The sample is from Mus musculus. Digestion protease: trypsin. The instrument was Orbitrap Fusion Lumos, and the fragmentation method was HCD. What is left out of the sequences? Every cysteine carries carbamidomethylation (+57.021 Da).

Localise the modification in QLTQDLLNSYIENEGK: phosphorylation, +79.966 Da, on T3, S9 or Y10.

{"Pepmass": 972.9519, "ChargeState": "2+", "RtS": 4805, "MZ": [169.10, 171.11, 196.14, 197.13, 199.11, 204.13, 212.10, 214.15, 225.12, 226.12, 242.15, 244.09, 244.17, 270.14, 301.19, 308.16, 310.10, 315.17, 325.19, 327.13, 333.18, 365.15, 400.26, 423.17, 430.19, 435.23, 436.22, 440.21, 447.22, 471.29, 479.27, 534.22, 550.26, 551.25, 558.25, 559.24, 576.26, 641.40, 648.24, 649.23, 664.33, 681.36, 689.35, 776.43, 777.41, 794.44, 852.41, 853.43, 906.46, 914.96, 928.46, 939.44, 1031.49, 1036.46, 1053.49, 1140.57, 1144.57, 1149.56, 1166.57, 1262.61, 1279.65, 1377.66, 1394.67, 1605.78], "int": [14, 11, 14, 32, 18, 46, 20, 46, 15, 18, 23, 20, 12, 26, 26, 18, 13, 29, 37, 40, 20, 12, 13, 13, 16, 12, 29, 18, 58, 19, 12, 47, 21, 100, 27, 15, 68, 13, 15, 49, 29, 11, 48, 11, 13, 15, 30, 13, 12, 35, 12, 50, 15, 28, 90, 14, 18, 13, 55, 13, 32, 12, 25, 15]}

The peptide is QLT(+79.97)QDLLNSYIENEGK; the site is T3. What is seen for y8 at 939.44, y9 at 1053.49 and y10 at 1166.57 fits T3 and does not fit S9. The ions y8 at 939.44, y9 at 1053.49 and y10 at 1166.57 fit T3 and not Y10.

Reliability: 0.99
Annotated peaks: {"y9": 1053.49, "y5": 576.26, "y4": 447.22, "y10": 1166.57, "y8": 939.44, "b5-NH3": 649.23, "y6": 689.35, "y2": 204.13, "a2": 214.15, "b3-H3PO4": 325.19, "y11": 1279.65, "y7": 852.41, "y3-H2O": 315.17, "y9-NH3": 1036.46, "y5-H2O": 558.25, "y12": 1394.67, "b2": 242.15, "internal QD": 244.09, "y3": 333.18, "y4-NH3": 430.19, "b5-H2O": 648.24, "b7-H3PO4": 794.44, "y14-H3PO4": 1605.78, "b2-NH3": 225.12, "y5-NH3": 559.24, "b3": 423.17, "y12-NH3": 1377.66, "internal NSY": 365.15, "b6-H3PO4": 681.36}